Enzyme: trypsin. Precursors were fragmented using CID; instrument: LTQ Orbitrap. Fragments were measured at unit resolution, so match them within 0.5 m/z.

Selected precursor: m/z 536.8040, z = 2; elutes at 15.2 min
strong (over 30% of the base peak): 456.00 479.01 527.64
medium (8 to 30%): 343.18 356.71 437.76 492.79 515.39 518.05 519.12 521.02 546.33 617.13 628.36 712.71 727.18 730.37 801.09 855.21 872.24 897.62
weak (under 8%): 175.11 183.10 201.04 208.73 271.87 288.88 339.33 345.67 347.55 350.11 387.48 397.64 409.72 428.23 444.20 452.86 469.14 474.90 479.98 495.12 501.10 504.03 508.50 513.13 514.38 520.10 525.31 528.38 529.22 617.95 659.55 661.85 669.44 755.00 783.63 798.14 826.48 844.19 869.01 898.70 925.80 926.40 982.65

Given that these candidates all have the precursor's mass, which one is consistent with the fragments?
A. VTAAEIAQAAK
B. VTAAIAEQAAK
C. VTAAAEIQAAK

VTAAIAEQAAK, choice B. A count of matched b and y ions gives 9 for A, 13 for B and 10 for C.

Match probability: 99%
Peak annotations: 288.88 = y3; 343.18 = b4; 356.71 = y7-H2O^2; 456.00 = b5; 527.64 = p-H2O^2; 546.33 = y5; 617.13 = y6; 617.95 = y6 13C; 730.37 = y7; 801.09 = y8; 855.21 = b9; 872.24 = y9; 926.40 = b10